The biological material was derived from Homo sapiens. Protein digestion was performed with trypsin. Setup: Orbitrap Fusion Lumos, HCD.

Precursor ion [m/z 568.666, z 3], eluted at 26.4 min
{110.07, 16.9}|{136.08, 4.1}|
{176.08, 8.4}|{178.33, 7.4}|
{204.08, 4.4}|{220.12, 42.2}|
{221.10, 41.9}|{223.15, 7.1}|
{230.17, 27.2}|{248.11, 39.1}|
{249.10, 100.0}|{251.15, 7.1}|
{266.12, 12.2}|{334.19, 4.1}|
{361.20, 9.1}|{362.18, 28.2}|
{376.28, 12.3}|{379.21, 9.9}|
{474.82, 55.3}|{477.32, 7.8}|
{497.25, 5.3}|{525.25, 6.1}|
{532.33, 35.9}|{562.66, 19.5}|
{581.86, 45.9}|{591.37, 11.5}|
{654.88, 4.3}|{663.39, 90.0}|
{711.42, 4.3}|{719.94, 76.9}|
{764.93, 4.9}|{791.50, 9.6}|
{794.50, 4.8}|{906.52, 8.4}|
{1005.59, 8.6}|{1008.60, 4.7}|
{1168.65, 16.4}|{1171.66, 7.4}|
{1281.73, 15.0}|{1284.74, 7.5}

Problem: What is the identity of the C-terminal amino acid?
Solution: That is lysine (K).

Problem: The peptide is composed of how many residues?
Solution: The peptide has 10 residues.

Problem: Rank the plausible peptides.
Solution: QHLYVDK(+229.16)NTK(+229.16) 0.99

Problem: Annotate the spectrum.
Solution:
  110.07 imm H
  136.08 imm Y
  223.15 HL-CO internal
  230.17 whole tag
  248.11 b2-H2O
  249.10 b2-NH3
  251.15 HL internal
  266.12 b2
  361.20 b3-H2O
  362.18 b3-NH3
  376.28 y1
  379.21 b3
  474.82 y4^2
  477.32 y2
  525.25 b4-NH3
  532.33 y5^2
  562.66 prec-H2O^3
  581.86 y6^2
  591.37 y3
  654.88 y7-NH3^2
  663.39 y7^2
  711.42 y8-NH3^2
  719.94 y8^2

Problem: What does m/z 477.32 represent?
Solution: m/z 477.32: y2, the last 2 residues (TK), charge 1+.

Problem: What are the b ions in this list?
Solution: b2 and b3.

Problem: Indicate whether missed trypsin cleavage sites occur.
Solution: Yes: after K7 (1 in all).